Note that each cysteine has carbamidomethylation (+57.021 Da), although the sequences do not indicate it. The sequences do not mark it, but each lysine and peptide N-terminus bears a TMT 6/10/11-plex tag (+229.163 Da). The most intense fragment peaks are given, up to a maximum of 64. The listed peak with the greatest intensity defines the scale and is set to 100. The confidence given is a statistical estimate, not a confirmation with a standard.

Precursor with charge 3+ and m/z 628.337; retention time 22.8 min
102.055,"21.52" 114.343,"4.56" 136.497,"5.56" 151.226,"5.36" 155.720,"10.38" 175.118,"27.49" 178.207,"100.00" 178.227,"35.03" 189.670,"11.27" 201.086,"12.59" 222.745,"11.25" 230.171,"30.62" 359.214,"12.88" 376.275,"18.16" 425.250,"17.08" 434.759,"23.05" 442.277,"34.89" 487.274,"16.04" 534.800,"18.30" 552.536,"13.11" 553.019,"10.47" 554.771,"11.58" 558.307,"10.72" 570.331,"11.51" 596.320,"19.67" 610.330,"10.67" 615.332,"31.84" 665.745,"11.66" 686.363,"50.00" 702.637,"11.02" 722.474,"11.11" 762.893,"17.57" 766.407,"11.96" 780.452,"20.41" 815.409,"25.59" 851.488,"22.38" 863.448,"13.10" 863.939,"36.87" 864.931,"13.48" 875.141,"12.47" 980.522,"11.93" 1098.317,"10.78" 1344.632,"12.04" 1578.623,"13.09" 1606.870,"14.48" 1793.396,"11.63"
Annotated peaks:
y1	175.118
y4	442.277
y9²⁺	434.759
y11²⁺	534.800
y17²⁺	762.893
b1	359.214
b3	487.274
b4	558.307
b5	615.332
b6	686.363
b7	815.409
y4-NH3	425.250
y8-NH3	780.452
y9-NH3	851.488
y10-NH3	980.522
imm. E	102.055
cleaved tag	230.171
Peptide candidates:
  EAGAGAEAEAGAARPLGR (99%)
PTMs: only the fixed ones | Monoisotopic mass: 1881.9860 Da

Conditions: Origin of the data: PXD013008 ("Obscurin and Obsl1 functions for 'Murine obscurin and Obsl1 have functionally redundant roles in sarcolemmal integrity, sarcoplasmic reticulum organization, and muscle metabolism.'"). Taxon: Mus musculus. Recorded for this sample: run type: fraction series; material: soleus muscle. Digested with trypsin. Which instrument and fragmentation? LTQ Orbitrap Elite and HCD.